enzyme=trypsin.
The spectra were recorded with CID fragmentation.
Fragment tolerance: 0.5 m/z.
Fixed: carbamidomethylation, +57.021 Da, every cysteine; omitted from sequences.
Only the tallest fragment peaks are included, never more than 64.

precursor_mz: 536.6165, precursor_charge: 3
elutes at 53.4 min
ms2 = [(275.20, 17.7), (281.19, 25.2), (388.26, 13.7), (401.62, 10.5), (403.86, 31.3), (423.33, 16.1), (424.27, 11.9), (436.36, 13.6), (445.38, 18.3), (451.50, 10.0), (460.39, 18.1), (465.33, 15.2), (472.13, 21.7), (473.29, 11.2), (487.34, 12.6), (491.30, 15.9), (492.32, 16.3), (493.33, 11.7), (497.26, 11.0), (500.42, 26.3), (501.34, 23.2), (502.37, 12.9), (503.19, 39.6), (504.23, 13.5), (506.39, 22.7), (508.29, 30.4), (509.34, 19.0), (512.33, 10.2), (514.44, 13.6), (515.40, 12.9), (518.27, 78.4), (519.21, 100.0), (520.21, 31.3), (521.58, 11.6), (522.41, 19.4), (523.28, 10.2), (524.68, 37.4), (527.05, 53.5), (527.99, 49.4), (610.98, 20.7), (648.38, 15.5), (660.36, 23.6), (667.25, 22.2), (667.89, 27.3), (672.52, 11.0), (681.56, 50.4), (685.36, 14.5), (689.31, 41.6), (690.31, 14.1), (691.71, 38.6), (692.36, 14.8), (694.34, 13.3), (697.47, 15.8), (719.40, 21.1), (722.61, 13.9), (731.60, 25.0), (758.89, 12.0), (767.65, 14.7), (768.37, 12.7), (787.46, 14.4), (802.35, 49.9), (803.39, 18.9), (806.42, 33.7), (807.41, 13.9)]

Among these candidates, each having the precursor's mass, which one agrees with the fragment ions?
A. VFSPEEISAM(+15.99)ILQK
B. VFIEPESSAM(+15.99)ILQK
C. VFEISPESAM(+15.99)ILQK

Option A. Matched b and y fragment ions: 12 for A, 9 for B and 9 for C.

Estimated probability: 0.99
Marked peaks:
* 275.20 = y(2)
* 388.26 = y(3)
* 501.34 = y(4)
* 648.38 = y(5)
* 719.40 = y(6)
* 806.42 = y(7)
* 403.86 = y(7) 2+
* 460.39 = y(8) 2+
* 524.68 = y(9) 2+
* 681.56 = y(12) 2+
* 689.31 = b(6)
* 802.35 = b(7)
* 445.38 = b(8) 2+
* 610.98 = b(11) 2+
* 731.60 = b(13) 2+
* 690.31 = b(6) 13C
* 803.39 = b(7) 13C
* 807.41 = y(7) 13C